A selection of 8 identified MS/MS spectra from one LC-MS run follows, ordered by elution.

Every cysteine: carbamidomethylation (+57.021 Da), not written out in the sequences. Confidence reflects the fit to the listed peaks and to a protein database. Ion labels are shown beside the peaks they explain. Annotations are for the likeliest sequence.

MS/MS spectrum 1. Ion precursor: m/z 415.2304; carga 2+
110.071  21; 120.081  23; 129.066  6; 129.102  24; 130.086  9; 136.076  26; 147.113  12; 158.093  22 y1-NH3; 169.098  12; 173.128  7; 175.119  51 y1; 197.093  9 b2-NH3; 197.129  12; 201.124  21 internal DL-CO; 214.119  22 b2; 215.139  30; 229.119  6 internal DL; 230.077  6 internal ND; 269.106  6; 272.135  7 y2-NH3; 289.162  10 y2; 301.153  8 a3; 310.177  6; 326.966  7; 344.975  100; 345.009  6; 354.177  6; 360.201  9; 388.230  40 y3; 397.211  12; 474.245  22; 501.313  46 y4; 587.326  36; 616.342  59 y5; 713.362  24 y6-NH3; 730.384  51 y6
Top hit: VNDLVNR
Reliability: 0.99
Alternatives: none found
Modified residues: none | Cleavages seen: 6 of 6 | Observed mass: 828.446 Da

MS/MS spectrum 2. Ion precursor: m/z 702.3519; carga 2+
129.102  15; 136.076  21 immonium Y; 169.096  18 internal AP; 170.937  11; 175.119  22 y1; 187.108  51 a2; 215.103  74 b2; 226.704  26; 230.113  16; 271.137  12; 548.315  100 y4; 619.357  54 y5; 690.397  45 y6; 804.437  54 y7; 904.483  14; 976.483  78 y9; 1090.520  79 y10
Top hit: VDVNGDNAAPLYR
Reliability: 0.99
Alternatives: none found
Modified residues: none | Cleavages seen: 8 of 12 | Observed mass: 1402.689 Da

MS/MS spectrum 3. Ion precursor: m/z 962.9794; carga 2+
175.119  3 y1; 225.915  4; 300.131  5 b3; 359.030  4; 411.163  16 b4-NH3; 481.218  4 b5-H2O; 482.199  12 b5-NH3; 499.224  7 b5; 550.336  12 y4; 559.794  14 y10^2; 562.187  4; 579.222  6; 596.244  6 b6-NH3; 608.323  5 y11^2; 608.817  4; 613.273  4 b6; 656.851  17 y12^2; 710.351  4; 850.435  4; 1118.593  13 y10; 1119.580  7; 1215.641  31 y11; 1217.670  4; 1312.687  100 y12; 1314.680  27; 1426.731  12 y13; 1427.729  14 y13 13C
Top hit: QGNQANPPPPATSDYIVR
Reliability: 0.90
Alternatives: none found
Modified residues: none | Cleavages seen: 7 of 17 | Organism: Solanum lycopersicum | Observed mass: 1923.944 Da

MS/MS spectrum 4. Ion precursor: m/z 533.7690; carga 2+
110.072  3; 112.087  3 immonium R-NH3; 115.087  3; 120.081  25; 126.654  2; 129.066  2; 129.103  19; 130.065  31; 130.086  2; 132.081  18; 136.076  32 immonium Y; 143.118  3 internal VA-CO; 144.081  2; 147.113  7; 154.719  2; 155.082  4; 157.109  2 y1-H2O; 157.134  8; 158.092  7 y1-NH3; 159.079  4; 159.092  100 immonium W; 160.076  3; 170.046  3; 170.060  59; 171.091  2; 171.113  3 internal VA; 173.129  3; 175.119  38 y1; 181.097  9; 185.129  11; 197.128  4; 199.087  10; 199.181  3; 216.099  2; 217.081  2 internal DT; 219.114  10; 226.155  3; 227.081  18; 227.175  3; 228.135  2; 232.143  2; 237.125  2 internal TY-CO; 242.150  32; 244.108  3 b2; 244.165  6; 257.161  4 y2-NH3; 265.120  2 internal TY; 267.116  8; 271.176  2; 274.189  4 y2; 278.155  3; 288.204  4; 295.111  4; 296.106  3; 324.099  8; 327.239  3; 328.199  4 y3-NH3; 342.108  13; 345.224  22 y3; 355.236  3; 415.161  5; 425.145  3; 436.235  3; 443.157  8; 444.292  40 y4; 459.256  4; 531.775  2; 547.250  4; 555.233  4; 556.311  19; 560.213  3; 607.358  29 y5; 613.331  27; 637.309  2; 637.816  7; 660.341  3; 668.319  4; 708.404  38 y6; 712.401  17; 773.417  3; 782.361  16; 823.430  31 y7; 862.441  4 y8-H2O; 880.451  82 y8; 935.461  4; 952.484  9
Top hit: WGDTYVAVR
Reliability: 0.99
Alternatives: none found
Modified residues: none | Cleavages seen: 8 of 8 | Organism: Solanum lycopersicum | Observed mass: 1065.523 Da
Looks chimeric with: GALLVGPPGTGK/2 at m/z 533.82, with b2 129.066, y1 147.113, b3 242.150, b4 355.236, y5 459.256, y6 556.311, y7 613.331, y8 712.401

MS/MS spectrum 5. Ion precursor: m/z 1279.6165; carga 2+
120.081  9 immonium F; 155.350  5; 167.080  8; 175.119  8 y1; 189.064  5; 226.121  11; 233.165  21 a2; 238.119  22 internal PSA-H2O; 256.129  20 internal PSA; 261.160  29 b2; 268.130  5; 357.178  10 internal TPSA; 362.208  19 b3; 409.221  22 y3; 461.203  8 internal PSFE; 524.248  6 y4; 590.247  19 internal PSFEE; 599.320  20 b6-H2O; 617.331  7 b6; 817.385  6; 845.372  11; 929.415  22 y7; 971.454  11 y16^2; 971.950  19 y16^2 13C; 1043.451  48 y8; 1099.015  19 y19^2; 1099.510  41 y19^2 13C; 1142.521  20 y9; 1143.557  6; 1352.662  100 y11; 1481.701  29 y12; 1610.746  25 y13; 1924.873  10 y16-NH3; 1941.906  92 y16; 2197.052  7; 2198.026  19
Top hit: FITPSAPSFEEPLVNYNQDAYR
Reliability: 0.99
Alternatives: none found
Modified residues: none | Cleavages seen: 12 of 21 | Organism: Solanum lycopersicum | Observed mass: 2557.218 Da

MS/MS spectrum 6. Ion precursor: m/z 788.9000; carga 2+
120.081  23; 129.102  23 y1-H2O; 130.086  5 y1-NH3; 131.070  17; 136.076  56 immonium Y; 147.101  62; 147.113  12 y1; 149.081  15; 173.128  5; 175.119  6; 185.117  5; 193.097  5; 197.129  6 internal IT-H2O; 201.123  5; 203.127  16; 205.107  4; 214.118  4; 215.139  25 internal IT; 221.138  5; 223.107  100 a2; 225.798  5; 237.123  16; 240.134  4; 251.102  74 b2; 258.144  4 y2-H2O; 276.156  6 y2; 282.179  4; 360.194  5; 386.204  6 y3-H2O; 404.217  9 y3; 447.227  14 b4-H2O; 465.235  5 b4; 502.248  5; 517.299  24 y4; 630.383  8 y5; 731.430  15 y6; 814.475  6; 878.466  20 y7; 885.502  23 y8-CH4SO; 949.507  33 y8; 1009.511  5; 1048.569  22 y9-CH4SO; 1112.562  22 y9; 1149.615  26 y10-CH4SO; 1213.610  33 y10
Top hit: SYITYAM[+15.9949]TLLQEK
Reliability: 0.99
Alternatives: none found
Modified residues: oxidation on M7 | Cleavages seen: 11 of 12 | Organism: Solanum lycopersicum | Observed mass: 1575.785 Da

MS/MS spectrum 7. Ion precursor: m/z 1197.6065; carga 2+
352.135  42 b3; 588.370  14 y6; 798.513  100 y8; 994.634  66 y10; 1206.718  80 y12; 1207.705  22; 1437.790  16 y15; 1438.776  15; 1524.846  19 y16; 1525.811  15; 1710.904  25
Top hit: GYMVSFGQSSGSPDPVPLSALAVK
Reliability: 0.90
Alternatives: none found
Modified residues: none | Cleavages seen: 7 of 23 | Organism: Solanum lycopersicum | Observed mass: 2393.198 Da

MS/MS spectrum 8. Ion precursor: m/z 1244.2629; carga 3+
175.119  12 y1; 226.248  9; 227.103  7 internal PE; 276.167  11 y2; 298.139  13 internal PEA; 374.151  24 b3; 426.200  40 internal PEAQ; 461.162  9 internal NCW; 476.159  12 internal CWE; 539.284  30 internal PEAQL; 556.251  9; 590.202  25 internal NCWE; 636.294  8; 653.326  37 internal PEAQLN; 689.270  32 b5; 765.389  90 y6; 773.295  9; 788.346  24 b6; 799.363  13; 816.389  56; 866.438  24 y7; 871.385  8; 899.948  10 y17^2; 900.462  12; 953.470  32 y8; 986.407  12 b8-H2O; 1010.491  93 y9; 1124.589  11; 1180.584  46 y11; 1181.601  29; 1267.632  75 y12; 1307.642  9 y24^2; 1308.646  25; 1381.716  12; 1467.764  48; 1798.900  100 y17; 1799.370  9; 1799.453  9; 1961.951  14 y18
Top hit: VNCWEVESIPEAQLNYPSFSISGLGSTPQTYTR
Reliability: 0.90
Alternatives: none found
Modified residues: only the fixed ones | Cleavages seen: 14 of 32 | Organism: Solanum lycopersicum | Observed mass: 3729.767 Da

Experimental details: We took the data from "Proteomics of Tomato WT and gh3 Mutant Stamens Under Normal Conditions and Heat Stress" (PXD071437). The sample under study is from Solanum lycopersicum. Proteomes of tomato Micro-Tom wild type and gh3 mutant stamens are compared. Stamens from 10 mm buds were sampled under normal conditions and after 5 days of heat stress. The design tests genotype and heat effects. Recorded for this sample: strain: Micro-Tom; material: stamens from 10 mm floral buds. Peptides were produced with trypsin as the protease. What were the spectra measured on? Q Exactive.